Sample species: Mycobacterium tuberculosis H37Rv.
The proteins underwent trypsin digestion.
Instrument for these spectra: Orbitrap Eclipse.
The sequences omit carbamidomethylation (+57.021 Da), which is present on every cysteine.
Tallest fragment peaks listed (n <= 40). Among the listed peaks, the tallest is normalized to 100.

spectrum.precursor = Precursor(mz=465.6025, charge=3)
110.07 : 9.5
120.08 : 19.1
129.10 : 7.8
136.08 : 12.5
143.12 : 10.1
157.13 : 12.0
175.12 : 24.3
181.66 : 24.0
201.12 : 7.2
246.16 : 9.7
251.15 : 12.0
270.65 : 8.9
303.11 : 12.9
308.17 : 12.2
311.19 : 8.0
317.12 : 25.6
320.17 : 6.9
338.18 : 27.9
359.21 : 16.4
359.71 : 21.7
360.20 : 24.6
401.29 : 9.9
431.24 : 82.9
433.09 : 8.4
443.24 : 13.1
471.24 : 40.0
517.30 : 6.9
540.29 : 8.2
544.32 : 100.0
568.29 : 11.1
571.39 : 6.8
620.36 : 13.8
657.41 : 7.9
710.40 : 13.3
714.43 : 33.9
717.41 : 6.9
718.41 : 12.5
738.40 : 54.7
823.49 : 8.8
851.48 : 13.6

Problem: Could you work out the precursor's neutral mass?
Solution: 1393.786 Da, where the mass equals 3 times (m/z − 1.00728).

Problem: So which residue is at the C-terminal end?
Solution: Arginine (R).

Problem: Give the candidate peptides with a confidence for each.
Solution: LHGYPLGILANAR
Reliability: 99%
Alternative assignments: none

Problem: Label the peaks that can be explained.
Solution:
| m/z | ion |
|---|---|
| 544.32 | y5 |
| 431.24 | y4 |
| 738.40 | b7 |
| 471.24 | b4 |
| 714.43 | y7 |
| 360.20 | y3 |
| 175.12 | y1 |
| 851.48 | b8 |
| 710.40 | a7 |
| 443.24 | a4 |
| 136.08 | imm Y |
| 308.17 | b3 |
| 251.15 | b2 |
| 568.29 | b5 |
| 246.16 | y2 |
| 110.07 | imm H |
| 540.29 | a5 |
| 657.41 | y6 |